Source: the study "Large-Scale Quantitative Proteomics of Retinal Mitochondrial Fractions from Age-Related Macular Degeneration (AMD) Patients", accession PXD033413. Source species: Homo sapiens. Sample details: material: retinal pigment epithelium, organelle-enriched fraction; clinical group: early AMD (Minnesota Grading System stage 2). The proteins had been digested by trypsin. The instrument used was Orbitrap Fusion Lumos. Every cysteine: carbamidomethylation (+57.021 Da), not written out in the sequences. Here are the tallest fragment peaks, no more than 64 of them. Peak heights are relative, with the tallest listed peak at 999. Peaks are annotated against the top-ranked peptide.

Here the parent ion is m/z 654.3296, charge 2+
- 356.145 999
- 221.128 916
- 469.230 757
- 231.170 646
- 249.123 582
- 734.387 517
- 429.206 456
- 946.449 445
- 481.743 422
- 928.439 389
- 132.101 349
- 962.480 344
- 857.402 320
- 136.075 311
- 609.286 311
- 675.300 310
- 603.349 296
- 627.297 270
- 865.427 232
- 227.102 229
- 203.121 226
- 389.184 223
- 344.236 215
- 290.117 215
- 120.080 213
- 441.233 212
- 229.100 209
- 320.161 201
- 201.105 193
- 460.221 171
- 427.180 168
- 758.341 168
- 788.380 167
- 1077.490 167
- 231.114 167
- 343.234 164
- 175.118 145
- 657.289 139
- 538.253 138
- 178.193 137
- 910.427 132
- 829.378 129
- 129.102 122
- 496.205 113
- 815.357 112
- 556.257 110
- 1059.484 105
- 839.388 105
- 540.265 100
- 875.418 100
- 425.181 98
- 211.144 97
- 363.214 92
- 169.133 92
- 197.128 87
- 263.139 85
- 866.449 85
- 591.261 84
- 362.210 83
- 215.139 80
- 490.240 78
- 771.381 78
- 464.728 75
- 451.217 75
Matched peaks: 120.080 [immonium F], 132.101 [y(1)], 221.128 [a(2)], 231.114 [b(2)-H2O], 231.170 [y(2)], 249.123 [b(2)], 290.117 [SAM internal], 320.161 [b(3)], 356.145 [PEE internal], 362.210 [y(3)], 389.184 [SAMV internal], 427.180 [APEE internal], 469.230 [PEEI internal], 556.257 [PEEIS internal], 627.297 [PEEISA internal], 657.289 [b(6)-H2O], 675.300 [b(6)], 788.380 [b(7)], 857.402 [b(8)-H2O], 875.418 [b(8)], 928.439 [b(9)-H2O], 946.449 [b(9)], 1059.484 [b(10)-H2O], 1077.490 [b(10)]
Possible peptides:
- TFAPEEISAMVL (0.99)
Modified residues: none; Mass error: -2.5 ppm; Explained intensity: 53%; Cleavages seen: 8 of 11; From protein: Endoplasmic reticulum chaperone BiP (HSPA5, P11021); Location: 139-150; Organism: Homo sapiens; Precursor neutral mass: 1306.645 Da; Cleavage: one end was not made by the enzyme; Order taken from the database: T1-F2, P4-E6